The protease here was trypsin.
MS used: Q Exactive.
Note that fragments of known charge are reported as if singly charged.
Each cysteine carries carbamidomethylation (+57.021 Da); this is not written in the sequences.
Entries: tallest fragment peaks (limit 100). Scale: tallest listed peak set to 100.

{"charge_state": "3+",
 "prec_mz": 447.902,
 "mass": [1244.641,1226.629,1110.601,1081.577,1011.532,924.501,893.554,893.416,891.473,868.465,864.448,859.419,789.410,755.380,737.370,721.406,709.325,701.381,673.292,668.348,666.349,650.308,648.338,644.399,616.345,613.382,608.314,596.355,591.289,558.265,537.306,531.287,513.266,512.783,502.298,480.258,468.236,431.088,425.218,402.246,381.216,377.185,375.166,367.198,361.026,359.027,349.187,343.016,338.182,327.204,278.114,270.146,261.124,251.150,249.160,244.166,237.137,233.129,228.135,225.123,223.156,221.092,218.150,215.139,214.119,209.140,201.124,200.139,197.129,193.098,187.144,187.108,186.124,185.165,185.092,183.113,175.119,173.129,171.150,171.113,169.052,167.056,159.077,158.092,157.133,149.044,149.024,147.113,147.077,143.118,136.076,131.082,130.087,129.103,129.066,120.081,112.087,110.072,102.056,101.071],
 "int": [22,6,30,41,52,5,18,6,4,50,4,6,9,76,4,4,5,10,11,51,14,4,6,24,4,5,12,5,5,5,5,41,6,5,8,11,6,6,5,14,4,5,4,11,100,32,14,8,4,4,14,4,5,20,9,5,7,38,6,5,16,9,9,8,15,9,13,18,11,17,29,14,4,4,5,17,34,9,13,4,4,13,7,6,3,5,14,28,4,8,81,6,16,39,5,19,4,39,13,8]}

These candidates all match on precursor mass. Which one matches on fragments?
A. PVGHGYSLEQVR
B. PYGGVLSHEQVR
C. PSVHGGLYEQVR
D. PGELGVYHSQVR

Choice B, PYGGVLSHEQVR. Matched b and y ions: 5 for A, 11 for B, 7 for C and 4 for D.

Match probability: 99%
Ions assigned:
m/z 101.071: imm. Q
m/z 102.056: imm. E
m/z 110.072: imm. H
m/z 112.087: imm. R-NH3
m/z 136.076: imm. Y
m/z 158.092: y1-NH3
m/z 175.119: y1
m/z 214.119: int GGV
m/z 233.129: a2
m/z 261.124: b2
m/z 278.114: int YGG
m/z 327.204: int GGVL
m/z 338.182: int LSH
m/z 375.166: b4
m/z 377.185: int YGGV
m/z 402.246: y3
m/z 512.783: y9²⁺
m/z 531.287: y4
m/z 668.348: y5
m/z 737.370: y6-H2O
m/z 755.380: y6
m/z 868.465: y7
m/z 1081.577: y10
m/z 1226.629: y11-H2O
m/z 1244.641: y11